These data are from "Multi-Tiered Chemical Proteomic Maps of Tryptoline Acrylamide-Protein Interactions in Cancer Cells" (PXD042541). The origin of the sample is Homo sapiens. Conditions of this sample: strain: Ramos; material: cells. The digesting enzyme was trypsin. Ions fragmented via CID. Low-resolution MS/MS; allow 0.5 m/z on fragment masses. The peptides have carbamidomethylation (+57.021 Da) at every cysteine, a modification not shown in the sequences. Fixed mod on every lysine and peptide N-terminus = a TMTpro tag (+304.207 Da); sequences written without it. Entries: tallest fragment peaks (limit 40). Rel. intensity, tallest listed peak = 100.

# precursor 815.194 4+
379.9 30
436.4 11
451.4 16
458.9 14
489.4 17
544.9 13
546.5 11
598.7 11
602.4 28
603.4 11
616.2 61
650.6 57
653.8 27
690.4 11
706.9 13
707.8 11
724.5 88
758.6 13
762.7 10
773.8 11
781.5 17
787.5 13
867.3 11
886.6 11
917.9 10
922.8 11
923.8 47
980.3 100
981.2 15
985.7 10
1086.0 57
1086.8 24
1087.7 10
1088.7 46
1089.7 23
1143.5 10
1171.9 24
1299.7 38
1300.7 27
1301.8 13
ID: ALIGQEGDPDLKLPDFSYCILER
Confidence: almost certain
PTMs: only the fixed ones | Molecular formula: C134[13C]14H235N31[15N]4O44S | Share of listed intensity explained: 65% | Backbone bonds with an ion: 10 of 22 | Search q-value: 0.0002 | From protein: General transcription factor 3C polypeptide 1 (GTF3C1, Q12789) | Position in protein: 161-183 | Measured neutral mass: 3256.747 Da | Order not shown by the fragments: A1-L2, P9-K12, P14-Y18, C19-R23
Ion assignments:
* 980.3 = b13^2
* 724.5 = y15^3
* 1086.0 = y15^2 or b15^2
* 650.6 = y10^2
* 923.8 = b12^2
* 1088.7 = b8
* 1299.7 = y10
* 602.4 = b3
* 1171.9 = y17^2
* 1089.7 = b8 13C
* 489.4 = b2
* 781.5 = y17^3
* 458.9 = b6^2
* 787.5 = b5
* 706.9 = y11^2
* 867.3 = y19^3
* 603.4 = b3 13C
* 690.4 = y5
* 1143.5 = y16^2
* 762.7 = y16^3